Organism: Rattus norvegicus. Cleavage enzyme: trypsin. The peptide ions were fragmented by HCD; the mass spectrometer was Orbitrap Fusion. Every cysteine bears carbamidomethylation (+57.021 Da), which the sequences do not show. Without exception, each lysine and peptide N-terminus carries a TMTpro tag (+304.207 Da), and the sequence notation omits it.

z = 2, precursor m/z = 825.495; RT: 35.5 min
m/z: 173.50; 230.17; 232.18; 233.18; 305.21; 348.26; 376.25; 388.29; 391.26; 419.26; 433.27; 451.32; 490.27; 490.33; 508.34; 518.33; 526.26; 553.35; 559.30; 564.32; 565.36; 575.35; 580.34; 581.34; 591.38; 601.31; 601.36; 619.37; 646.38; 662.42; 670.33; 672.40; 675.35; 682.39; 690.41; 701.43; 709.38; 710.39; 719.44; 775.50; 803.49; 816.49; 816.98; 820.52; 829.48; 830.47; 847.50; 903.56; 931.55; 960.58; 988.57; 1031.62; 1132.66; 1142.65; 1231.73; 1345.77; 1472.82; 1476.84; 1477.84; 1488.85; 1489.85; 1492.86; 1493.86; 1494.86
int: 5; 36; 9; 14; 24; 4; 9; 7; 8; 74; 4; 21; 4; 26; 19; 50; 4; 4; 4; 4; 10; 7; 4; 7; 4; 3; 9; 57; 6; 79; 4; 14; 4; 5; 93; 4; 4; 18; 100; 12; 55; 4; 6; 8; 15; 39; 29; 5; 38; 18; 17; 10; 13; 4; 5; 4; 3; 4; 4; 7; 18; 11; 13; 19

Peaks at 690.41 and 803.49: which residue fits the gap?
The spacing of 113.08 matches leucine or isoleucine (L/I), whose residue mass is 113.08.

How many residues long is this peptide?
Peptide length = 11 residues.

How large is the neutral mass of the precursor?
Multiplying (m/z − 1.00728) by 2 gives a neutral mass of 1648.975 Da.

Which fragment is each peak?
451.32: y1; 508.34: y2; 565.36: y3; 662.42: y4; 719.44: y5; 847.50: y6; 960.58: y7; 1031.62: y8; 1132.66: y9; 1231.73: y10; 419.26: b1; 518.33: b2; 619.37: b3; 690.41: b4; 803.49: b5; 931.55: b6; 988.57: b7; 1142.65: b9; 830.47: y6-NH3; 601.36: b3-H2O; 672.40: b4-H2O; 391.26: a1; 490.33: a2; 591.38: a3; 775.50: a5; 903.56: a6; 816.49: parent-H2O++; 816.98: parent-NH3++; 305.21: cleaved tag

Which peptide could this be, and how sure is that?
NVTAIQGPGGK (99%)

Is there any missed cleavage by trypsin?
No site was missed.